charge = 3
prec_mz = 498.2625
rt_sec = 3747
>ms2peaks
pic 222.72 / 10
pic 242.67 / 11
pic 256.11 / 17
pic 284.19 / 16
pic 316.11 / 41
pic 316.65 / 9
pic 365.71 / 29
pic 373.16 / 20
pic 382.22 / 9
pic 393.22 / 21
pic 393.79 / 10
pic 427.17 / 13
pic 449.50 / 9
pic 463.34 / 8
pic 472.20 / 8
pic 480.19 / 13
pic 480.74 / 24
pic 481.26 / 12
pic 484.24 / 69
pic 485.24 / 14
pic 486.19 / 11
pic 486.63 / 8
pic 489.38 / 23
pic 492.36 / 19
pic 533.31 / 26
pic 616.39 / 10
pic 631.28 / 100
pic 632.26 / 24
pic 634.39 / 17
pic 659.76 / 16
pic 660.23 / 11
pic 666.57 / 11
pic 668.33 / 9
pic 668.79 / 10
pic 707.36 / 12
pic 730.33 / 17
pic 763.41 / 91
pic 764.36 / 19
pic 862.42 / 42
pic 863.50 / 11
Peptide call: [TMTpro]-LDTEVFGHDR
Est. probability: 99%
Competing matches: none
Modified residues: a TMTpro tag on the N-terminus
Precursor error: +1.0 ppm
Share of listed intensity explained: 70%
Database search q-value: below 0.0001
Protein: Histone acetyltransferase HPA2-related acetyltransferase (KY5_4024, A0A291QBP0)
Location: 164-173
Organism: Streptomyces formicae
Observed mass: 1491.766 Da
Peak labels:
- y4++, 242.67
- y5++, 316.11
- y6++, 365.71
- y3, 427.17
- y8++, 480.74
- y4, 484.24
- y4 iso1, 485.24
- prec-H2O+++, 492.36
- b2, 533.31
- b3-H2O, 616.39
- y5, 631.28
- y5 iso1, 632.26
- b3, 634.39
- b9++, 659.76
- y6, 730.33
- b4, 763.41
- b4 iso1, 764.36
- b5, 862.42
- b5 iso1, 863.50

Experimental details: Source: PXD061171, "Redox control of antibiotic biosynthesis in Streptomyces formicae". The sample was obtained from Streptomyces formicae. Conditions of this sample: material: whole-cell biomass; medium: SFM agar; time: 5 days growth. Enzyme used for proteolysis: trypsin. These are CID spectra acquired on Orbitrap Eclipse. Fragment tolerance: 0.5 m/z.